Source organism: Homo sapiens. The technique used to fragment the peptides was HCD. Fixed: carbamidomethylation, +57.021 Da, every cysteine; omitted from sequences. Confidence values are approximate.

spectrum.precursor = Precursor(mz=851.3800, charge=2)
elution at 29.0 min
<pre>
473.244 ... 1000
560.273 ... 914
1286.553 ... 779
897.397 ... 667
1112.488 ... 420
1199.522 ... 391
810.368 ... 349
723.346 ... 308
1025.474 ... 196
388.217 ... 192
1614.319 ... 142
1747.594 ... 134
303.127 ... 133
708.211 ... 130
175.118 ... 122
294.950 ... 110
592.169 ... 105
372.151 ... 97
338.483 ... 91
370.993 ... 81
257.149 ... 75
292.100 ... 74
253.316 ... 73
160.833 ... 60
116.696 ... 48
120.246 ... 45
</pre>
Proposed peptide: STGGLSSSQSSYSPSNR, very high, 99%
Modifications: none; Molecular formula: C67H108N22O30; Mass error: -8.6 ppm; Share of listed intensity explained: 78%; Backbone bonds with an ion: 11 of 16; Taxon: Homo sapiens; Precursor neutral mass: 1700.745 Da; Order taken from the database: S1-G4, P14-N16
Interpreted peaks:
175.118 y1
303.127 b4
473.244 y4
560.273 y5
723.346 y6
810.368 y7
897.397 y8
1025.474 y9
1112.488 y10
1199.522 y11
1286.553 y12